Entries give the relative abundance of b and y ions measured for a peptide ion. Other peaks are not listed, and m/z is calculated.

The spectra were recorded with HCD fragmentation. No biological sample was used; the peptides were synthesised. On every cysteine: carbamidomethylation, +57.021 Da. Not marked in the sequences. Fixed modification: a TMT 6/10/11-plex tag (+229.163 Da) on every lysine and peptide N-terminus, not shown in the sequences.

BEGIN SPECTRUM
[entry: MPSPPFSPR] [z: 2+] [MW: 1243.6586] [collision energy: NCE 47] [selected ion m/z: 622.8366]
(175.119 42%) y1
(272.172 39%) y2
(302.166 4%) y5++
(350.692 3%) y6++
(359.204 20%) y3
(361.211 80%) b1
(458.263 10%) b2
(506.272 8%) y4
(545.295 100%) b3
(603.325 24%) y5
(700.378 34%) y6
(787.410 11%) y7
(884.462 39%) y8
(886.469 2%) b6
END SPECTRUM

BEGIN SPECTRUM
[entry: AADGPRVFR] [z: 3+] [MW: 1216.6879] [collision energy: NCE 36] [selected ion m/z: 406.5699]
(175.119 37%) y1
(301.207 23%) b1
(322.187 17%) y2
(337.708 4%) y5++
(366.219 100%) y6++
(372.244 25%) b2
(399.227 11%) b6++
(421.256 30%) y3
(423.733 5%) y7++
(459.251 4%) y8++
(487.271 65%) b3
(522.295 2%) b8++
(544.293 25%) b4
(641.346 1%) b5
(731.431 2%) y6
END SPECTRUM

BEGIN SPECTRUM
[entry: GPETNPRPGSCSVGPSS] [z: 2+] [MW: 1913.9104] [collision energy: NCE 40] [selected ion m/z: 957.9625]
(193.082 9%) y2
(287.192 77%) b1
(290.135 51%) y3
(347.156 27%) y4
(384.244 5%) b2
(513.287 58%) b3
(611.823 4%) b10++
(614.335 30%) b4
(691.838 7%) b11++
(728.378 100%) b5
(735.354 35%) b12++
(784.888 13%) b13++
(813.399 24%) b14++
(825.430 7%) b6
(905.441 12%) b16++
(934.393 23%) y10
(981.531 7%) b7
(1187.547 43%) y12
(1301.590 10%) y13
(1402.638 14%) y14
(1628.733 5%) y16
END SPECTRUM

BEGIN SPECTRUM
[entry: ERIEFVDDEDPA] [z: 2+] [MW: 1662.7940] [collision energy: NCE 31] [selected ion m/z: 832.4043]
(187.108 41%) y2
(302.135 6%) y3
(359.213 2%) b1
(502.292 4%) b6++
(515.314 2%) b2
(559.806 24%) b7++
(617.319 29%) b8++
(681.841 8%) b9++
(739.354 100%) b10++
(757.441 4%) b4
(787.880 2%) b11++
(904.509 1%) b5
(1003.577 2%) b6
(1118.604 3%) b7
(1233.631 3%) b8
(1362.674 2%) b9
(1477.701 6%) b10
END SPECTRUM

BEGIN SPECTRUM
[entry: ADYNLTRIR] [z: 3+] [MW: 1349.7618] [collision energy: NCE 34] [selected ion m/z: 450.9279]
(175.119 33%) y1
(222.656 1%) y3++
(273.180 3%) y4++
(288.203 10%) y2
(301.207 6%) b1
(329.722 4%) y5++
(386.743 3%) y6++
(416.234 86%) b2
(444.304 2%) y3
(468.275 100%) y7++
(525.788 9%) y8++
(532.290 24%) b7++
(545.352 5%) y4
(579.298 34%) b3
(588.832 9%) b8++
(658.436 2%) y5
(693.341 31%) b4
(806.425 3%) b5
END SPECTRUM

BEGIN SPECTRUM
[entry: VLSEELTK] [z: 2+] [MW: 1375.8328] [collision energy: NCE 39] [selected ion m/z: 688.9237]
(329.239 100%) b1
(376.276 41%) y1
(442.323 31%) b2
(477.323 28%) y2
(529.355 13%) b3
(590.407 16%) y3
(658.397 15%) b4
(719.450 11%) y4
(787.440 23%) b5
(848.493 6%) y5
(900.524 10%) b6
(935.525 16%) y6
(1001.572 5%) b7
(1048.609 15%) y7
END SPECTRUM